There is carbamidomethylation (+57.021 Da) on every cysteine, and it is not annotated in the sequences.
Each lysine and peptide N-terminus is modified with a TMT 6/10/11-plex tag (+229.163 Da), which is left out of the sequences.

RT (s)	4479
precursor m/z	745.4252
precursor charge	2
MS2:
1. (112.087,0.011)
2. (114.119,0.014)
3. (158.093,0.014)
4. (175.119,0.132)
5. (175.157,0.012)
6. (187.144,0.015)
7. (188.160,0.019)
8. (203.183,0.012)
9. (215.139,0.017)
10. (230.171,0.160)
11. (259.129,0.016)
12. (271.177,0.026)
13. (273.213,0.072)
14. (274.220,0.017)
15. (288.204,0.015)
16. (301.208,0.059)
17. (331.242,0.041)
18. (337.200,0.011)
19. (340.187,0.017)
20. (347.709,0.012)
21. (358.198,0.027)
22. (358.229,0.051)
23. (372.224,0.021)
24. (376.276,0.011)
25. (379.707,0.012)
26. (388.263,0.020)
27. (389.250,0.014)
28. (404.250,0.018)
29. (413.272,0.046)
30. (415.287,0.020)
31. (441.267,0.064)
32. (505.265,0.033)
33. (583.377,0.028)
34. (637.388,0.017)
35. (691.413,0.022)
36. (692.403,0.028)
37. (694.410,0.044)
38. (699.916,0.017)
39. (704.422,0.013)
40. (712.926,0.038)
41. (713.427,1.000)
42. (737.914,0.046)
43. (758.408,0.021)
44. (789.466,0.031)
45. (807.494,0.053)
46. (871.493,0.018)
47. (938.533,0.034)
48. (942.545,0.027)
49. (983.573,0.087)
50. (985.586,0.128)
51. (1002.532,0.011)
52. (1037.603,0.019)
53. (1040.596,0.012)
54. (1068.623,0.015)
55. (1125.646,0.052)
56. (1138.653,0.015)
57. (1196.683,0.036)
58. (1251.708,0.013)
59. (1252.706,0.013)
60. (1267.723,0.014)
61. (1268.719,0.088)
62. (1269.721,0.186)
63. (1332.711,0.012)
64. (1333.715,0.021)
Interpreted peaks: 112.087 (immonium R-NH3), 158.093 (y(1)-NH3), 175.119 (y(1)), 230.171 (cleaved tag), 271.177 (y(2)-NH3), 273.213 (a(1)), 274.220 (a(1)+i), 288.204 (y(2)), 301.208 (b(1)), 358.229 (b(2)), 372.224 (y(3)-NH3), 389.250 (y(3)), 441.267 (b(3)-CH4SO), 505.265 (b(3)), 637.388 (b(5)-CH4SO), 694.410 (b(6)-CH4SO), 713.427 (p-CH4SO^2), 758.408 (b(6)), 789.466 (y(7)), 807.494 (b(7)-CH4SO), 871.493 (b(7)), 938.533 (b(8)-CH4SO), 985.586 (y(9)), 1002.532 (b(8)), 1037.603 (b(9)-CH4SO), 1068.623 (y(10)-CH4SO), 1125.646 (y(11)-CH4SO), 1138.653 (b(10)-CH4SO)
Best match: AGM[Oxidation]PVGLMVTLR
ID confidence: 0.99
Other contenders: none in contention
Modifications: oxidation on M3 | Calculated monoisotopic mass: 1488.8359 Da | Precursor error: -0.1 ppm | Explained intensity: 67% | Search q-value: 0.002 | Organism: Synechococcus elongatus | Precursor neutral mass: 1488.836 Da | Stretches of unproven order: P4-V5

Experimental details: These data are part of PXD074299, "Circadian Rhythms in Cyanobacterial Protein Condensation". Sample from Synechococcus elongatus PCC 7942 = FACHB-805. Sample details: strain: PCC 7942; time: dusk; extract: soluble supernatant fraction. The protease used was trypsin. The peptide ions were fragmented by HCD; the mass spectrometer was Orbitrap Fusion Lumos.